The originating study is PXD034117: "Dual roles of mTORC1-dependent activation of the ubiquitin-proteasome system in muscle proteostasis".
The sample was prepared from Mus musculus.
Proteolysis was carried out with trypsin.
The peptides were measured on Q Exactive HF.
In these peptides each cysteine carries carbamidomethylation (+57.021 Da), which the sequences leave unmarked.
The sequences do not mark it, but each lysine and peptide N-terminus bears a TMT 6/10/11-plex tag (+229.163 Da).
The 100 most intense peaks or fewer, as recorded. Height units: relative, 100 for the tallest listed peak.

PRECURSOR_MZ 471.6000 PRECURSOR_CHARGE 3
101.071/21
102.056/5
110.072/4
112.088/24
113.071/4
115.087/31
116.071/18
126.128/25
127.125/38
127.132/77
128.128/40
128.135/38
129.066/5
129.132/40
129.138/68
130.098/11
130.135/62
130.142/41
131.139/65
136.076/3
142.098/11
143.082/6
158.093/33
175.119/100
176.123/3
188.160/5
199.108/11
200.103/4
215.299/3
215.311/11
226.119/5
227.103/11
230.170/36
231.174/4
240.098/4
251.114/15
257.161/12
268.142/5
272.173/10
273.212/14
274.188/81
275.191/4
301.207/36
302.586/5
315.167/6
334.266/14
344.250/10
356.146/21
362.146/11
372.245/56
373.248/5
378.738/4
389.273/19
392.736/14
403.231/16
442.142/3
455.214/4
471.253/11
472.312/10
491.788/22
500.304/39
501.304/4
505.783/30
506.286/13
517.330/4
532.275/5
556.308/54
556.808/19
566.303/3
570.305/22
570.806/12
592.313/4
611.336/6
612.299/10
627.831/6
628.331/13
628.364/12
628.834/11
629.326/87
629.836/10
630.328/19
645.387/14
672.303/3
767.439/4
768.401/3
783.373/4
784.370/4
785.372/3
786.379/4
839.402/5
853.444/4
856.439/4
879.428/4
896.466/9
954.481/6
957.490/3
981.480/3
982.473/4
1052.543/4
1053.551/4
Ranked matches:
1. AAQQRPEEVR: firm
Modifications: only the fixed ones | Molecular formula: C56[13C]4H102N19[15N]O19 | Calculated monoisotopic mass: 1411.7735 Da | Share of listed intensity explained: 74% | Cleavages seen: 9 of 9 | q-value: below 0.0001 | Neutral mass: 1411.778 Da | Residues the ladder does not order: none
Identified fragments: y1 +R at 175.119, y2 +V at 274.188, y3 +E at 403.231, y4 +E at 532.275, y5 +P at 629.326, y5++ at 315.167, b1 +A at 301.207, b2 +A at 372.245, b3 +Q at 500.304, b4 +Q at 628.364, b5++ +R at 392.736, b7++ +PE at 505.783, b8++ +E at 570.305, y1-NH3 at 158.093, y2-NH3 at 257.161, y5-NH3 at 612.299, y6-NH3 at 768.401, y7-NH3 at 896.466, b4-NH3 at 611.336, b5-NH3 at 767.439, a1 at 273.212, a2 at 344.250, int PE-CO at 199.108, int AQ at 200.103, int PE at 227.103, int PEE at 356.146, int PEEV at 455.214, immonium Q at 101.071, immonium E at 102.056, immonium R-NH3 at 112.088, cleaved tag at 230.170, reporter ion at 126.128, reporter ion at 127.125, reporter ion at 127.132, reporter ion at 128.128, reporter ion at 128.135, reporter ion at 129.132, reporter ion at 129.138, reporter ion at 130.135, reporter ion at 130.142, reporter ion at 131.139, y1 isotope at 176.123, cleaved tag isotope at 231.174, y2 isotope at 275.191, b2 isotope at 373.248, b3 isotope at 501.304, b7++ isotope at 506.286, b8++ isotope at 570.806, y5 isotope at 630.328